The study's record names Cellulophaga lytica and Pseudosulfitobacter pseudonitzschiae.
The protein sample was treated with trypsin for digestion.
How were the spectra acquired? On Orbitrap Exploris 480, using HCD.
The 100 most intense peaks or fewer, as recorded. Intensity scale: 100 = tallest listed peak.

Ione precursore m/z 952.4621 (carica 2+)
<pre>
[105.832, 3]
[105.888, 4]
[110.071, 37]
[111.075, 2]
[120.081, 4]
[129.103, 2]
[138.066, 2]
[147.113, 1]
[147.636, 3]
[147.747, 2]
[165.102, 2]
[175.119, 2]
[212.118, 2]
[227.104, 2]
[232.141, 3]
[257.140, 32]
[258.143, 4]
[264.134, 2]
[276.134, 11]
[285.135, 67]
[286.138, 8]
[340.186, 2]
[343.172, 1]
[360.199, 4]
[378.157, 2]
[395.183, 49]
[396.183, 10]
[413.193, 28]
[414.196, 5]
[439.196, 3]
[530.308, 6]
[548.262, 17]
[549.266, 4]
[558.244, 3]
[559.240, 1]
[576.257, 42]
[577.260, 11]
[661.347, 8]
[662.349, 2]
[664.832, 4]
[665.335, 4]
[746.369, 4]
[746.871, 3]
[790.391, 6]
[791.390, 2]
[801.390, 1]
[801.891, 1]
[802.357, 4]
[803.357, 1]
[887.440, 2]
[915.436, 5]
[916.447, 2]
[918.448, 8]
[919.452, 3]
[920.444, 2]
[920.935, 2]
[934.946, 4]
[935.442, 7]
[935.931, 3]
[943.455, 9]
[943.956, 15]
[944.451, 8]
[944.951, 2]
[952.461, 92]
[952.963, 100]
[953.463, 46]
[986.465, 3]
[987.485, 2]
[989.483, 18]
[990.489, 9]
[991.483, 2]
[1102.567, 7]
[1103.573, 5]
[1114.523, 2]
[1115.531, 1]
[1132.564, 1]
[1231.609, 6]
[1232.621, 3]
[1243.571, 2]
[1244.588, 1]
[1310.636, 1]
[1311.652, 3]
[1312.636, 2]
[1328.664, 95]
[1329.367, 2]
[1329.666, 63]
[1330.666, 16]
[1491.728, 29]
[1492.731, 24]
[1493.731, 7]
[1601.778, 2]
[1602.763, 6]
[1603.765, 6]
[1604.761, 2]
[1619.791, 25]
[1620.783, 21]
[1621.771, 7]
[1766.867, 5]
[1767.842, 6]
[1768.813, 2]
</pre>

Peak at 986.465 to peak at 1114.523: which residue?
Observed 128.058, residue mass 128.059, matched to glutamine (Q).

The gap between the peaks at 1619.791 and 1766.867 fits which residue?
Observed 147.076, residue mass 147.068, matched to phenylalanine (F).

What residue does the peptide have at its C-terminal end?
Arginine, R.

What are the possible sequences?
HFQYPEIAQEMGIQGR
Confidence: 99%

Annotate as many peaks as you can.
110.07 [imm. H], 111.08 [imm. H 13C], 120.08 [imm. F], 175.12 [y1], 227.10 [int(PE)], 232.14 [y2], 257.14 [a2], 258.14 [a2 13C], 276.13 [int(FQ)], 285.14 [b2], 286.14 [b2 13C], 340.19 [int(PEI)], 343.17 [y3-NH3], 360.20 [y3], 395.18 [b3-H2O], 396.18 [b3-H2O 13C], 413.19 [b3], 414.20 [b3 13C], 439.20 [int(FQY)], 530.31 [y5], 548.26 [a4], 549.27 [a4 13C], 558.24 [b4-H2O], 576.26 [b4], 577.26 [b4 13C], 661.35 [y6], 662.35 [y6 13C], 664.83 [y12^2], 665.34 [y12^2 13C], 746.37 [y13^2], 746.87 [y13^2 13C], 790.39 [y7], 791.39 [y7 13C], 801.39 [y14-H2O^2], 801.89 [y14-H2O^2 13C], 802.36 [b6], 803.36 [b6 13C], 887.44 [a7], 915.44 [b7], 916.45 [b7 13C], 918.45 [y8], 919.45 [y8 13C], 943.46 [p-H2O^2], 943.96 [p-NH3^2], 944.45 [p-NH3^2 13C], 944.95 [p-NH3^2 13C2], 952.46 [p^2], 952.96 [p^2 13C], 953.46 [p^2 13C2], 986.47 [b8], 989.48 [y9], 990.49 [y9 13C], 1102.57 [y10], 1103.57 [y10 13C], 1114.52 [b9], 1115.53 [b9 13C], 1231.61 [y11], 1232.62 [y11 13C], 1243.57 [b10], 1311.65 [y12-NH3], 1328.66 [y12], 1329.67 [y12 13C], 1330.67 [y12 13C2], 1491.73 [y13], 1492.73 [y13 13C], 1493.73 [y13 13C2], 1601.78 [y14-H2O], 1602.76 [y14-NH3], 1603.77 [y14-NH3 13C], 1604.76 [y14-NH3 13C2], 1619.79 [y14], 1620.78 [y14 13C], 1766.87 [y15]